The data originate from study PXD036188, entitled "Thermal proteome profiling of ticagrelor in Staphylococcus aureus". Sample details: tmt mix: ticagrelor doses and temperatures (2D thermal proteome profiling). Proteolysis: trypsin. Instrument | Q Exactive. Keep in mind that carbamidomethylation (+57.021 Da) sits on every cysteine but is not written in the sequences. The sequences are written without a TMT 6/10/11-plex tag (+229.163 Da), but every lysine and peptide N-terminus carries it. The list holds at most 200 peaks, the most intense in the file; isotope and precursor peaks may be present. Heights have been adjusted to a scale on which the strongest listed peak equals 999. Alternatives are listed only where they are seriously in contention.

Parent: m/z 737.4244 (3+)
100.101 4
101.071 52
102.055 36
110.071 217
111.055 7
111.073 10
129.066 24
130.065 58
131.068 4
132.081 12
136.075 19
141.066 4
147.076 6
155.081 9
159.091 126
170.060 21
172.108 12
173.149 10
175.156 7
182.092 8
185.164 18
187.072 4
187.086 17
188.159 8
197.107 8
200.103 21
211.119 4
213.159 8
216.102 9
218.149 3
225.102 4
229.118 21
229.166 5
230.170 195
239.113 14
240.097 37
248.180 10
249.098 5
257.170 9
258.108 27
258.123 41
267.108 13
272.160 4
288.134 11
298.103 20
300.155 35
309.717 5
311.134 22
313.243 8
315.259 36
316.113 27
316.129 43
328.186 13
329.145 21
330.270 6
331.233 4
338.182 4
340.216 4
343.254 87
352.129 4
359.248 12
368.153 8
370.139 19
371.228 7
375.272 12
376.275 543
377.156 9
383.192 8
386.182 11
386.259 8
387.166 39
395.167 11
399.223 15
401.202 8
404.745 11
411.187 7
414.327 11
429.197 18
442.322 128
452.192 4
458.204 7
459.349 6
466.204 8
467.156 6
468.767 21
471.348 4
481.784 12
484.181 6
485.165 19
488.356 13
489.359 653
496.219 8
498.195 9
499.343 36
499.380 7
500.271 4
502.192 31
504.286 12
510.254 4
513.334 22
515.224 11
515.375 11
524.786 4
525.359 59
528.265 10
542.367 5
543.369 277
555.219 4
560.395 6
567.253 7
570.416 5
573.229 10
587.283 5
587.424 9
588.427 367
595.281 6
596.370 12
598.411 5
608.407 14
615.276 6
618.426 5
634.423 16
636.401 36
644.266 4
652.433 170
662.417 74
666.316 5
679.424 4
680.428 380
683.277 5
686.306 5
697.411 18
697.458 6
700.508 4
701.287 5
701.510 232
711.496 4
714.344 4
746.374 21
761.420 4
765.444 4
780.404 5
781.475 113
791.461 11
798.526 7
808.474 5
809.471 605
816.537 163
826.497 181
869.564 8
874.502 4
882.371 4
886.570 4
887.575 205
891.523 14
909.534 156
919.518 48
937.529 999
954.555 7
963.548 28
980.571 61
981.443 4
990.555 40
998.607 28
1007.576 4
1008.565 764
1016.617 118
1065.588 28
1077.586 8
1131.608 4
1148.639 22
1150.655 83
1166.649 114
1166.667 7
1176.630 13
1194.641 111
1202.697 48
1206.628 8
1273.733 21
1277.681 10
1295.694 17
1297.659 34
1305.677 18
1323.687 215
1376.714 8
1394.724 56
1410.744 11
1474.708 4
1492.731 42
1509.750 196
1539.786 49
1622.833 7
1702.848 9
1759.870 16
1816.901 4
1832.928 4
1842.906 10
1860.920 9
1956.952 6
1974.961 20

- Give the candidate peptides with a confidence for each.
  IVTHEQAWEADLVIK
Match confidence: near certain, 99%

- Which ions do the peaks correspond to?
  101.071 imm(Q), 102.055 imm(E), 110.071 imm(H), 159.091 imm(W), 172.108 internal QA-CO, 185.164 internal LV-CO, 187.072 internal AD, 200.103 internal QA, 211.119 internal TH-CO, 213.159 internal LV, 229.118 internal DL, 230.170 cleaved tag, 239.113 internal TH, 240.097 internal EQ-H2O, 249.098 internal HE-H2O, 258.108 internal EQ, 258.123 internal AW, 267.108 internal HE, 288.134 internal WE-CO, 298.103 internal EAD-H2O, 300.155 internal ADL, 311.134 internal EQA-H2O, 315.259 a1, 316.113 internal EAD, 316.129 internal WE, 328.186 internal DLV, 329.145 internal EQA, 338.182 internal VTH, 343.254 b1, 359.248 y1-NH3, 368.153 internal THE, 376.275 y1, 377.156 internal HEQ-H2O, 386.182 internal QAW, 387.166 internal AWE, 395.167 internal HEQ, 399.223 internal ADLV, 414.327 a2, 429.197 internal EADL, 442.322 b2, 458.204 internal AWEA, 466.204 internal HEQA, 471.348 y2-H2O, 489.359 y2, 502.192 internal WEAD, 515.224 internal EQAW, 515.375 a3, 525.359 b3-H2O, 543.369 b3, 570.416 y3-H2O, 588.427 y3, 652.433 a4, 662.417 b4-H2O, 680.428 b4, 701.510 y4, 746.374 b11-H2O++, 781.475 a5, 791.461 b5-H2O, 798.526 y5-H2O, 809.471 b5, 816.537 y5, 869.564 y6-H2O, 887.575 y6, 909.534 a6, 919.518 b6-H2O, 937.529 b6, 980.571 a7, 990.555 b7-H2O, 998.607 y7-H2O, 1008.565 b7, 1016.617 y7, 1166.649 a8, 1176.630 b8-H2O, 1194.641 b8, 1202.697 y8, 1273.733 y9, 1295.694 a9, 1305.677 b9-H2O, 1323.687 b9, 1376.714 b10-H2O, 1394.724 b10, 1492.731 b11-NH3, 1509.750 b11, 1622.833 b12

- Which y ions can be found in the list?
  y1, y2, y3, y4, y5, y6, y7, y8 and y9.

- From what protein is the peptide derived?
  Alanine dehydrogenase 1 (ald1, P63478), residues 57 to 71.

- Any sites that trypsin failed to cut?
  No missed cleavages.